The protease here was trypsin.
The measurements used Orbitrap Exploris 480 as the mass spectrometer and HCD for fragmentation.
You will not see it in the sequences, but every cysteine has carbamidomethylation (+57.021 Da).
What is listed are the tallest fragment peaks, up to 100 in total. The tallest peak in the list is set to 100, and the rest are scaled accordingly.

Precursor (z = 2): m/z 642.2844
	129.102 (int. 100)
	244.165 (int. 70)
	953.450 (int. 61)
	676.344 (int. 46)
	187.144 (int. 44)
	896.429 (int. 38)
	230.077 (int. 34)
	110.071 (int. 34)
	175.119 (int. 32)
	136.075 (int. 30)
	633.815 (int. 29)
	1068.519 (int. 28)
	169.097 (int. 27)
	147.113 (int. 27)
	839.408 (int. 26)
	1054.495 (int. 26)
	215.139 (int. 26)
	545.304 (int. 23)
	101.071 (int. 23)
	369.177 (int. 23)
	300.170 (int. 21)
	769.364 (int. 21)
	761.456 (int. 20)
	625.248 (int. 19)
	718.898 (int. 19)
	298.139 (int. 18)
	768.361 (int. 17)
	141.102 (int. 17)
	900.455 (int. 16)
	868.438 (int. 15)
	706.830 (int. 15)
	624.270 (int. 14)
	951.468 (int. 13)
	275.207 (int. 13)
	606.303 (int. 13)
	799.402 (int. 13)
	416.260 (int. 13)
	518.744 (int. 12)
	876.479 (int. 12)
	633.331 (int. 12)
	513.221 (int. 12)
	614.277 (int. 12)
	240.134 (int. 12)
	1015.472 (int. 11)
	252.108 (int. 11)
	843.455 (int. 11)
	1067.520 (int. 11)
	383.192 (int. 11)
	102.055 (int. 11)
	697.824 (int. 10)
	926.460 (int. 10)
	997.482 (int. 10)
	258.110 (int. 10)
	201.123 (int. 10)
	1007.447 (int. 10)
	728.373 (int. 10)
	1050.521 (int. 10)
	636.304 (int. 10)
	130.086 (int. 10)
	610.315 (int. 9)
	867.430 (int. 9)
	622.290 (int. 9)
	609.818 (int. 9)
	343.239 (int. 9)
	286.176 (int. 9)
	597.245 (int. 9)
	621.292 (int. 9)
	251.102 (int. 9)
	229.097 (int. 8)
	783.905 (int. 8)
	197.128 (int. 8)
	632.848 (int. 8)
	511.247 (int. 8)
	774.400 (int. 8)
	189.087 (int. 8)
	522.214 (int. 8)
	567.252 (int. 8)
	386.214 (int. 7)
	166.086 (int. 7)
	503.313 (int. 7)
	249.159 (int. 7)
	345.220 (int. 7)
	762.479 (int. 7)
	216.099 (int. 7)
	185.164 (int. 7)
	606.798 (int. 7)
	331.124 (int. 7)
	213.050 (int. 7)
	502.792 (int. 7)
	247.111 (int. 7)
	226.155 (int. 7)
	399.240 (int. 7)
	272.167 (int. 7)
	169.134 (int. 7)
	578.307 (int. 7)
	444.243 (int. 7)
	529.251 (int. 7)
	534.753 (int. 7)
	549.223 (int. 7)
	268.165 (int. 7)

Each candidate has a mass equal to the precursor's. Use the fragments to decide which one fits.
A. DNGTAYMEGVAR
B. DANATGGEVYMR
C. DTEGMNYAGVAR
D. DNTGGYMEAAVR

(D)
Matched fragment ions of the b and y series: 6 for A, 1 for B, 2 for C and 11 for D.

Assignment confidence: high
Peak assignments: 102.055 imm. E; 136.075 imm. Y; 175.119 y1; 213.050 b2-17; 216.099 int. TGG; 230.077 b2; 331.124 b3; 345.220 y3; 416.260 y4; 518.744 y10-18^2+; 545.304 y5; 676.344 y6; 839.408 y7; 896.429 y8; 953.450 y9; 1054.495 y10